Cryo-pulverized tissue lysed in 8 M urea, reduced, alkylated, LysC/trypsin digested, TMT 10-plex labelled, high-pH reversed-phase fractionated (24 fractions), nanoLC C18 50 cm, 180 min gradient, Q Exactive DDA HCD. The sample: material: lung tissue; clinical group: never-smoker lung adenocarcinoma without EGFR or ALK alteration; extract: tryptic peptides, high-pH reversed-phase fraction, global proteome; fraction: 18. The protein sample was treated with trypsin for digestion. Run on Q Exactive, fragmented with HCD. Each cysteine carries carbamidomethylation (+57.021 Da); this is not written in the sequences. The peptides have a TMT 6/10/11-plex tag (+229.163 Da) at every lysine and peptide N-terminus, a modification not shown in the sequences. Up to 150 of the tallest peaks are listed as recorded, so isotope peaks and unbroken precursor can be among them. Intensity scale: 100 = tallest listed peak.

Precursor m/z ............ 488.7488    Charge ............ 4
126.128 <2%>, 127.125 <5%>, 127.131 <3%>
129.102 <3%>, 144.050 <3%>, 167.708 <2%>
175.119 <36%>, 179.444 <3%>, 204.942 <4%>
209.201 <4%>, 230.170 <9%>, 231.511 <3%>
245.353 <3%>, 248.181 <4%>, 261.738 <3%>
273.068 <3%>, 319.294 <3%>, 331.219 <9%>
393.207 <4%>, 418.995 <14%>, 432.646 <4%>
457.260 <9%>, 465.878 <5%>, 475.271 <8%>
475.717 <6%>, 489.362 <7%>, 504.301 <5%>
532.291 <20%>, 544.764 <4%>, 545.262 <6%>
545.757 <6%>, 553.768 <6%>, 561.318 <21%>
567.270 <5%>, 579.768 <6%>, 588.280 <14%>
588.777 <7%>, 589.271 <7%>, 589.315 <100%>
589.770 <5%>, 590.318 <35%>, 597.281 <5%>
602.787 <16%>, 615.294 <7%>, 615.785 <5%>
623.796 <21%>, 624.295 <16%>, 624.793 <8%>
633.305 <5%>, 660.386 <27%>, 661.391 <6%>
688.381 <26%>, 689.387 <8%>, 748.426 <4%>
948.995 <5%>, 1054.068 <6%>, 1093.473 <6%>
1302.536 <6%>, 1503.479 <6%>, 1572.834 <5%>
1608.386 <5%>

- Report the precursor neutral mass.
  1950.966 Da, calculated as (m/z − 1.00728) × 4.

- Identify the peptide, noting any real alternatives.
  TGSGGVASSSESNRDRR
Posterior probability: 0.99
Competing matches: none found

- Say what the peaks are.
  126.13 -> reporter, 127.13 -> reporter, 127.13 -> reporter, 175.12 -> y1, 230.17 -> tag ion, 331.22 -> b1, 393.21 -> y6-H2O++, 457.26 -> b3-H2O, 475.27 -> b3, 532.29 -> b4, 544.76 -> y9-H2O++, 545.26 -> y9-H2O++ iso1, 553.77 -> y9++, 561.32 -> a5, 588.28 -> y10-H2O++, 588.78 -> y10-H2O++ iso1, 589.32 -> b5, 590.32 -> b5 iso1, 597.28 -> y10++, 623.80 -> y11-H2O++, 624.30 -> y11-H2O++ iso1, 624.79 -> y11-H2O++ iso2, 660.39 -> a6, 661.39 -> a6 iso1, 688.38 -> b6, 689.39 -> b6 iso1